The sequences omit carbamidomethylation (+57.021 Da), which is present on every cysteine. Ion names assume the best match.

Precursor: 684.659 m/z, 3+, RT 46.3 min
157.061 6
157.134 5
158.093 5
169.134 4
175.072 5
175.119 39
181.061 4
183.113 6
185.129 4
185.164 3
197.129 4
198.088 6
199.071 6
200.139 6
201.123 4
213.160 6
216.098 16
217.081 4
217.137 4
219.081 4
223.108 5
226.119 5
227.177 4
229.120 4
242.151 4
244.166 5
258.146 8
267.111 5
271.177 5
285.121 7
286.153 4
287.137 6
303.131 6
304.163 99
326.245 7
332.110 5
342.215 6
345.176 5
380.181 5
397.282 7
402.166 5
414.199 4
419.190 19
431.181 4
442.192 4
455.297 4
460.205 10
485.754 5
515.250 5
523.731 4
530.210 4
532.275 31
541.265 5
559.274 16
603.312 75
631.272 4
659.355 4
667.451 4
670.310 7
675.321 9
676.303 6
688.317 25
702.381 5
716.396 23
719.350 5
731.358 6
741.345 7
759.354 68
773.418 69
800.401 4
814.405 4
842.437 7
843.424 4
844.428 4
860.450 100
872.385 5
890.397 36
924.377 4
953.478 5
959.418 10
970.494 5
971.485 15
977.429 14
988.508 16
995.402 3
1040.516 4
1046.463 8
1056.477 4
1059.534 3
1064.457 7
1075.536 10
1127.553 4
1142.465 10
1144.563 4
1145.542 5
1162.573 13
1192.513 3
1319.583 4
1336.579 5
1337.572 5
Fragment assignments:
  175.119 y1
  304.163 y2
  419.190 y3
  532.275 y4
  603.312 y5
  716.396 y6
  773.418 y7
  860.450 y8
  988.508 y9
  1075.536 y10
  1162.573 y11
  345.176 b3
  460.205 b4
  559.274 b5
  688.317 b6
  759.354 b7
  380.181 b7 2+
  890.397 b8
  977.429 b9
  1064.457 b10
  1192.513 b11
  1336.579 b13
  158.093 y1-NH3
  286.153 y2-H2O
  287.137 y2-NH3
  402.166 y3-NH3
  515.250 y4-NH3
  842.437 y8-H2O
  843.424 y8-NH3
  970.494 y9-H2O
  971.485 y9-NH3
  485.754 y9-H2O 2+
  1144.563 y11-H2O
  1145.542 y11-NH3
  442.192 b4-H2O
  541.265 b5-H2O
  670.310 b6-H2O
  741.345 b7-H2O
  872.385 b8-H2O
  959.418 b9-H2O
  523.731 b10-H2O 2+
  631.272 b12-H2O 2+
  731.358 a7
  157.061 SS-H2O internal
  157.134 LA-CO internal
  175.072 SS internal
  185.129 LA internal
  198.088 SQ-H2O internal
  199.071 TD-H2O internal
  201.123 VE-CO internal
  216.098 SQ internal
  217.081 TD internal
  219.081 MS internal
  229.120 VE internal
  242.151 GLA internal
  258.146 SGL internal
  285.121 SSQ-H2O internal
  303.131 SSQ internal
  332.110 TDD internal
  431.181 TDDV internal
  844.428 y8-NH3 M+1
  1337.572 b13 M+1
Putative peptide: KTDDVEAMSSQSGLALDER
How sure: 99%
Mods: none; Formula: C82H138N24O35S; Monoisotopic mass: 2050.9477 Da; Bond coverage: 16 of 18; Protein match: Microtubule-associated protein 1B isoform X1 (MAP1B, A0A6J2E0P3); Organism: Zalophus californianus

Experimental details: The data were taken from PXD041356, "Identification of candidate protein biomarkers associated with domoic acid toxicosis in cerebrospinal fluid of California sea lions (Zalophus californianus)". Sample organism: Zalophus californianus. Sample conditions: material: cerebrospinal fluid; setting: stranded animals in rehabilitation, collected post-mortem. Cleavage enzyme: trypsin. Analysis was carried out on Orbitrap Fusion Lumos.